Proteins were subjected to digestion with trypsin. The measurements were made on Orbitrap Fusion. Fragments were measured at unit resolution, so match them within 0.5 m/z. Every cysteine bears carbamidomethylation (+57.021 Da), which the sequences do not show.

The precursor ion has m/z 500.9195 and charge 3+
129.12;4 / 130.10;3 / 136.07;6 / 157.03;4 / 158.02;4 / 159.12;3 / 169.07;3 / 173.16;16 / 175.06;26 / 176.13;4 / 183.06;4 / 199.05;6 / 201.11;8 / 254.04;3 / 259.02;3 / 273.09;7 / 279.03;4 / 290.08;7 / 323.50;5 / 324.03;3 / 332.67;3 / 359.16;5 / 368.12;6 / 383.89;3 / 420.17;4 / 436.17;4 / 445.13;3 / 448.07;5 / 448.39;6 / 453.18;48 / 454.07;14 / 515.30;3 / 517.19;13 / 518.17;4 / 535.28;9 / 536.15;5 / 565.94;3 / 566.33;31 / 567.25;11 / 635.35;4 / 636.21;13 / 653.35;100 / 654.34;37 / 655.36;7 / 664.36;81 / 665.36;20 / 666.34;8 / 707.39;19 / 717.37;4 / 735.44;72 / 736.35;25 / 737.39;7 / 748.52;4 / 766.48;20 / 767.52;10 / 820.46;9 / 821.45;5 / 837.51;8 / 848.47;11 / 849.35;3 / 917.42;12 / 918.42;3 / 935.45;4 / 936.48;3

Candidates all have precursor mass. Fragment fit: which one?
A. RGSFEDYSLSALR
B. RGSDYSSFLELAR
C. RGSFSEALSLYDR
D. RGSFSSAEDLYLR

Candidate C. Matched fragment ions of the b and y series: 4 for A, 5 for B, 16 for C and 3 for D.

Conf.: 99%
What each peak is: 129.12 [a1] | 136.07 [imm(Y)] | 175.06 [y1] | 332.67 [b6++] | 383.89 [y6++] | 436.17 [y3-NH3] | 448.39 [b4] | 453.18 [y3] | 454.07 [y3 iso1] | 535.28 [b5] | 566.33 [y4] | 567.25 [y4 iso1] | 653.35 [y5] | 654.34 [y5 iso1] | 664.36 [b6] | 665.36 [b6 iso1] | 707.39 [a7] | 717.37 [b7-H2O] | 735.44 [b7] | 736.35 [b7 iso1] | 766.48 [y6] | 767.52 [y6 iso1] | 820.46 [y7-NH3 or a8] | 837.51 [y7] | 848.47 [b8] | 849.35 [b8 iso1] | 917.42 [b9-H2O] | 918.42 [b9-H2O iso1] | 935.45 [b9]